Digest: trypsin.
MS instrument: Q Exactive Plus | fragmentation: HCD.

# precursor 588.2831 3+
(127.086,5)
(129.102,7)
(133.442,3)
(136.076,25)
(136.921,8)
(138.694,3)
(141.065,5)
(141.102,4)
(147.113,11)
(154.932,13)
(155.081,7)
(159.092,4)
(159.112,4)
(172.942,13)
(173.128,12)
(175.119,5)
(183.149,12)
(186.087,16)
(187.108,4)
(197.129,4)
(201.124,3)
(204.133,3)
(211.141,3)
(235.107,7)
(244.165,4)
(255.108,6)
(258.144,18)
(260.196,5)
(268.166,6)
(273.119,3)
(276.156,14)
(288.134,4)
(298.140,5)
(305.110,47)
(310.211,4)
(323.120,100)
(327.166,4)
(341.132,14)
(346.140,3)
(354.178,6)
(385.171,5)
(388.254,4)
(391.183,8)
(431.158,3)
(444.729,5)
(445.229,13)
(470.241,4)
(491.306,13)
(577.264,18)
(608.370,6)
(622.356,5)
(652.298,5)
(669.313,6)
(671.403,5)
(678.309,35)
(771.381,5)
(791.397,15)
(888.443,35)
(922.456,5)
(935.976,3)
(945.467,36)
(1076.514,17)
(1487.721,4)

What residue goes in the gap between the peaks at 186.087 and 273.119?
The residue matching the gap of 87.032 is serine (S), residue mass 87.032.

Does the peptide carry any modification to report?
Nope.

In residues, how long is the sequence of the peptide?
A total of 16 residues.

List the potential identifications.
1. ANSVDTVMGPLTWDEK: confident, 99%

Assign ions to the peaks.
129.10: y1-H2O | 147.11: y1 | 159.09: imm W | 186.09: b2 | 255.11: b3-H2O | 258.14: y2-H2O | 268.17: internal GPL | 273.12: b3 | 276.16: y2 | 354.18: b4-H2O | 391.18: y3 | 431.16: internal WDE | 444.73: y7^2 | 577.26: y4 | 669.31: b7-H2O | 678.31: y5 | 791.40: y6 | 888.44: y7 | 945.47: y8 | 1076.51: y9

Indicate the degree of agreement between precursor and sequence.
The m/z should be 588.2821 in theory, so the error is +1.8 ppm.

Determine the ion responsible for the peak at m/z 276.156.
m/z 276.156 is due to y2, that is, the last 2 residues (EK), charge 1+.